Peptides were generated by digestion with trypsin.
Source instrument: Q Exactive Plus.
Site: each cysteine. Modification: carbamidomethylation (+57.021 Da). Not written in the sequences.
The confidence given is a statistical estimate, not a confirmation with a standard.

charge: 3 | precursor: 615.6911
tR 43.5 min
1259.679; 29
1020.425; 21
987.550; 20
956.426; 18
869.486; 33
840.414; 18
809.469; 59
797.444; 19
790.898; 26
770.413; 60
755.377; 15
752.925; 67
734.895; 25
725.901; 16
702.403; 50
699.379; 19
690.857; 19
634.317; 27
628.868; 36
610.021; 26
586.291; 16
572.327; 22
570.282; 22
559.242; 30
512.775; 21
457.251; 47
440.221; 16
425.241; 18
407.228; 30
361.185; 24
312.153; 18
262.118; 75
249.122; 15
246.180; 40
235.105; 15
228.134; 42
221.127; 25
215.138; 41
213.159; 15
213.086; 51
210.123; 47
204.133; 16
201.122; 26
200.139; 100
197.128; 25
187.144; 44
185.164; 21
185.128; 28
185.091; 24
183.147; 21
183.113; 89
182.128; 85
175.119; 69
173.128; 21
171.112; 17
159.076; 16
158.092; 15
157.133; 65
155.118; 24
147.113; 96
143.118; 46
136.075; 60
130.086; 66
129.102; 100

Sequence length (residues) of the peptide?
Residue count: 17.

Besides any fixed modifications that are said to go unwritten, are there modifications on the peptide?
Negative.

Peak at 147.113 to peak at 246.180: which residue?
A difference of 99.067 is observed; it matches valine (V), residue mass 99.068.

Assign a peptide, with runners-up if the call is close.
QVLTFIRPGTQSGTLVK
Match confidence: 99%
Could also be: none close

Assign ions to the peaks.
y1-18 at 129.102, a2 at 200.139, y1 at 147.113, y14^2 at 752.925, y1-17 at 130.086, y15^2 at 809.469, y13^2 at 702.403, b2-18 at 210.123, b2 at 228.134, y2 at 246.180, y12^2 at 628.868, prec-17^3 at 610.021, b14-18^2 at 734.895, y11^2 at 572.327, y10 at 987.550, b4-17 at 425.241

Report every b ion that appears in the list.
b2.